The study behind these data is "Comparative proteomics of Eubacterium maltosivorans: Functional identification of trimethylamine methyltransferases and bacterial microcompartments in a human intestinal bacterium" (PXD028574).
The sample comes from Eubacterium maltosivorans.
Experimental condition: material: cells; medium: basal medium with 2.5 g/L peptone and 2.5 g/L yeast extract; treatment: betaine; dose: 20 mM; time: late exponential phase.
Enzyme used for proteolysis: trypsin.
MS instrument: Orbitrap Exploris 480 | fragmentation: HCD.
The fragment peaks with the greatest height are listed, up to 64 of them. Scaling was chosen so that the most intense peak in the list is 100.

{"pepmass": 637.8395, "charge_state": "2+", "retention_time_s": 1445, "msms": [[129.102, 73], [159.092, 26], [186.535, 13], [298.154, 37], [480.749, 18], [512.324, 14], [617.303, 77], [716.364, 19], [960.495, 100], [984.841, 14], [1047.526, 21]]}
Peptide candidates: {"KWPFVPAC[+71.0371]QK": "35%"}
Observed mass: 1273.664 Da
Interpreted peaks: 960.50: y8 | 617.30: y5 | 129.10: y1-H2O | 298.15: b2-NH3 | 159.09: immonium W | 716.36: y6 | 480.75: y8²⁺